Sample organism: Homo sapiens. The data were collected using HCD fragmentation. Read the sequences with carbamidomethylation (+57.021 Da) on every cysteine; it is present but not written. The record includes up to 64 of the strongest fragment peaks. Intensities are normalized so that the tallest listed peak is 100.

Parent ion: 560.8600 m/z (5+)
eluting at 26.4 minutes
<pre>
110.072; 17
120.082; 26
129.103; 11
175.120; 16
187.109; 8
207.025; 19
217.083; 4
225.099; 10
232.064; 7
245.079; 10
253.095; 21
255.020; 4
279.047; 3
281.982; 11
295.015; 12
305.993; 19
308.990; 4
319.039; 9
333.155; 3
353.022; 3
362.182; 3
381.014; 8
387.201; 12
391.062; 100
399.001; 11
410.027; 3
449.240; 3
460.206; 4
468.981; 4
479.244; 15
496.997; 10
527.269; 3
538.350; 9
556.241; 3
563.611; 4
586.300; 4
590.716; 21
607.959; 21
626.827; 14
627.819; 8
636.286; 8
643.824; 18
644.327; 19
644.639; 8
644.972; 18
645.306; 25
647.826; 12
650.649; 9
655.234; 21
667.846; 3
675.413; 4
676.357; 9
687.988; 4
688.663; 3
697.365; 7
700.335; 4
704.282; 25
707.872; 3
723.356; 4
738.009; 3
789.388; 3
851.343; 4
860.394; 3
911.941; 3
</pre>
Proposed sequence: KSDEEDFQDEYKTEVPHHHHHR (99%)
Elemental formula: C120H170N38O41 | Theoretical neutral mass: 2799.2386 Da | Backbone bonds with an ion: 13 of 21 | Source protein: Sarcoplasmic reticulum histidine-rich calcium-binding protein (HRC, P23327) | Position in protein: 400-421 | Residues whose order the peaks leave open: K1-E4, D9-E10, T13-V15, P16-H17
Peak labels:
120.082 F immonium
704.282 b6
607.959 y14(3+)
644.327 y10(2+) M+1
643.824 y10(2+)
110.072 H immonium
175.120 y1
479.244 y7(2+)
650.649 y15(3+)
460.206 b4
851.343 b7
586.300 y4
723.356 y5
789.388 y12(2+)
362.182 y5(2+)
707.872 y11(2+)
738.009 y17(3+)
449.240 y3